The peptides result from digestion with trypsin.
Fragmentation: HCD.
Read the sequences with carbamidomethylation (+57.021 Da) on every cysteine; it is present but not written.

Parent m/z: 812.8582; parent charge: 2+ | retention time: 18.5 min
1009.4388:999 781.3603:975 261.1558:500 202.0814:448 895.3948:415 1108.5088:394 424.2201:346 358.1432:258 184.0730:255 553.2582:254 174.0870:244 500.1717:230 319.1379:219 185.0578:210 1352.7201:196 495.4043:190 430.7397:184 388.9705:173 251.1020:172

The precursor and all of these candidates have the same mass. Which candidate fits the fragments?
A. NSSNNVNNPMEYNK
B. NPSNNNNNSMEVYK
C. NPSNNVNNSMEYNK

Choice A, NSSNNVNNPMEYNK.

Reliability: 0.99
Fragment matches:
1009.4388	y8
781.3603	y6
261.1558	y2
202.0814	b2
895.3948	y7
1108.5088	y9
424.2201	y3
358.1432	internal-PME
184.0730	b2-18
553.2582	y4
174.0870	a2
500.1717	b5-17
185.0578	b2-17